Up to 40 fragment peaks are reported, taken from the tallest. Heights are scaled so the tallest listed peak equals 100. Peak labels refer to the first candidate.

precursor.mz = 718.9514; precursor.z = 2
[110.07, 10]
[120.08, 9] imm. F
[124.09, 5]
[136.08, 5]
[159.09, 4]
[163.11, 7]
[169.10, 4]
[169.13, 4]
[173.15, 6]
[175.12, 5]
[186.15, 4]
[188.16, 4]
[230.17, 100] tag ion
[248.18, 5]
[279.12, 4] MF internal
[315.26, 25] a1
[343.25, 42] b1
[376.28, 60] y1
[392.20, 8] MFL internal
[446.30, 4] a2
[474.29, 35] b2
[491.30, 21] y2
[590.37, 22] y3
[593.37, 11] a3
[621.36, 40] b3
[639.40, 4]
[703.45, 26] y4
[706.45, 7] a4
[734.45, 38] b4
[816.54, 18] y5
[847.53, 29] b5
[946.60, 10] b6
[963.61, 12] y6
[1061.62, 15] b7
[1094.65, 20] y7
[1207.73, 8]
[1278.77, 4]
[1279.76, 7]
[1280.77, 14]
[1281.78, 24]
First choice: (tmt)-IMFLLVDK(tmt)
Certainty: 0.99
Monoisotopic mass: 1435.8878 Da
Mass error: +0.3 ppm
Share of listed intensity explained: 82%
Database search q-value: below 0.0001
Taxon: Mus musculus
Neutral mass: 1435.888 Da
Order taken from the database: none

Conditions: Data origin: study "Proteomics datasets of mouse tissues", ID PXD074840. The biological material was derived from Mus musculus. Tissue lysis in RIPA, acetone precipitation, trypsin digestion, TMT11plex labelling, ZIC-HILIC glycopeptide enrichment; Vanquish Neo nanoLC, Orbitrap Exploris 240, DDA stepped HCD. Experimental condition: strain: C57BL/6N; sex: male and female mixed in TMT set. Digested with trypsin. The mass spectrometer used was Orbitrap Exploris 240, with HCD as the fragmentation method.